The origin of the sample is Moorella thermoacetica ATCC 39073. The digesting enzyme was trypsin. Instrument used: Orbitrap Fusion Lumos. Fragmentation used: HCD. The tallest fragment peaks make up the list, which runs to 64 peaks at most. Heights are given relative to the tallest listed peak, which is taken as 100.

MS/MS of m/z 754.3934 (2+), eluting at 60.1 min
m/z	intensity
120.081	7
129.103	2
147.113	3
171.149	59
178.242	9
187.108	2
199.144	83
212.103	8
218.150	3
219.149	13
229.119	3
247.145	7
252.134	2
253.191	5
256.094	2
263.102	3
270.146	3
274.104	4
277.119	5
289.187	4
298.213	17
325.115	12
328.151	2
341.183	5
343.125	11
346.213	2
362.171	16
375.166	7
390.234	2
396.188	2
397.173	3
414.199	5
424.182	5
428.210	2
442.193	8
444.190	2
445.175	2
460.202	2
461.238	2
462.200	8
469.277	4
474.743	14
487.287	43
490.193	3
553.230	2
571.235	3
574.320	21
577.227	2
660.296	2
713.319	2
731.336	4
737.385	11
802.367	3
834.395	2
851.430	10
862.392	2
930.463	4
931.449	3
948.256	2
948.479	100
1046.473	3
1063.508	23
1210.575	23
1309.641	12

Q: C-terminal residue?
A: That is lysine (K).

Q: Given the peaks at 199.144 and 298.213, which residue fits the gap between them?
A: For a gap of 99.069, the match is valine (V), with residue mass 99.068.

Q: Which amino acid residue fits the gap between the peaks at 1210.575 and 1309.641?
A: The step is 99.066; valine (V) has residue mass 99.068 and matches it.

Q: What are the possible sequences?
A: VVVFDPNYSPTAAK, secure, 99%

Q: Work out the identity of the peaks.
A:
m/z 147.11: y1
m/z 218.15: y2
m/z 289.19: y3
m/z 390.23: y4
m/z 487.29: y5
m/z 574.32: y6
m/z 737.39: y7
m/z 851.43: y8
m/z 948.48: y9
m/z 474.74: y9(2+)
m/z 1063.51: y10
m/z 1210.58: y11
m/z 1309.64: y12
m/z 199.14: b2
m/z 298.21: b3
m/z 129.10: y1-18
m/z 469.28: y5-18
m/z 834.40: y8-17
m/z 930.46: y9-18
m/z 931.45: y9-17
m/z 1046.47: y10-17
m/z 171.15: a2
m/z 212.10: int PN
m/z 219.15: int VF-28
m/z 247.15: int VF
m/z 252.13: int PTA-18
m/z 263.10: int FD
m/z 270.15: int PTA
m/z 341.18: int PTAA
m/z 346.21: int VVF
m/z 362.17: int VFD
m/z 375.17: int PNY
m/z 461.24: int VVFD
m/z 462.20: int PNYS
m/z 490.19: int DPNY
m/z 660.30: int PNYSPT
m/z 120.08: immonium F

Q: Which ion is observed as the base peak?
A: Identity of m/z 948.479: y9 - the last 9 residues (PNYSPTAAK), charge 1+.

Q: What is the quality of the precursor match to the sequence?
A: Calculated m/z 754.3932 implies an error of +0.3 ppm.